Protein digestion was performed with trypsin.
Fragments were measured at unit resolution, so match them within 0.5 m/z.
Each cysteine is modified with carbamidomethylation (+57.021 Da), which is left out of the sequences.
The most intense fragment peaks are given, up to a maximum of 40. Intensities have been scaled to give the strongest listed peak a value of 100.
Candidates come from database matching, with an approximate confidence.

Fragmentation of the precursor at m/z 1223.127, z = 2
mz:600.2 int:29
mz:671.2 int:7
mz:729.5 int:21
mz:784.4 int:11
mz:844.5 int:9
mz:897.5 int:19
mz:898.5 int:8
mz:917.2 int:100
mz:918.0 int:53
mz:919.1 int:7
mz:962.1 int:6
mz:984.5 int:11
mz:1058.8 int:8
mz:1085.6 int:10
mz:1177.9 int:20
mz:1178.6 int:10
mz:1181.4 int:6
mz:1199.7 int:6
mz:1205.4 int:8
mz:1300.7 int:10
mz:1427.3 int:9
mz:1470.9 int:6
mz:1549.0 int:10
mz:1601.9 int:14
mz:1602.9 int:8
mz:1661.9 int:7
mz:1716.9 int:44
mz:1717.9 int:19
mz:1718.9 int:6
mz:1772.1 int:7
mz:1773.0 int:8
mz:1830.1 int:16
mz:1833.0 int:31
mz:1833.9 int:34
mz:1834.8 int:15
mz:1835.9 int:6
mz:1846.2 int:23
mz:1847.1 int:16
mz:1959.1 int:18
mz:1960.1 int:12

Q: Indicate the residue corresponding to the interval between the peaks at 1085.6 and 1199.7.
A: Observed difference: 114.1. Matching residue: asparagine (N). Residue mass: 114.0.

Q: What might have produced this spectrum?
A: {"ACRPDAILSTNTSTIDIELVGAK": 0.99}

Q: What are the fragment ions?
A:
600.2	b5
671.2	b6
729.5	y7
784.4	b7
844.5	y8
897.5	b8
898.5	b8+i
984.5	b9
1058.8	y10
1085.6	b10
1178.6	y22-H2O(2+)
1199.7	b11
1300.7	b12
1470.9	b14-H2O
1549.0	y15
1601.9	b15
1602.9	b15+i
1661.9	y16
1716.9	b16
1717.9	b16+i
1830.1	b17
1846.2	y18
1847.1	y18+i
1959.1	b18
1960.1	b18+i

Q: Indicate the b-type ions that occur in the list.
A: b5, b6, b7, b8, b9, b10, b11, b12, b15, b16, b17 and b18.

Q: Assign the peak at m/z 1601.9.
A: The signal at m/z 1601.9 corresponds to b15, namely the first 15 residues (ACRPDAILSTNTSTI), charge 1+.

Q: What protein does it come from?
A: Uncharacterized protein (CHLRE_16g695050v5, A0A2K3CS97), residues 414 to 436.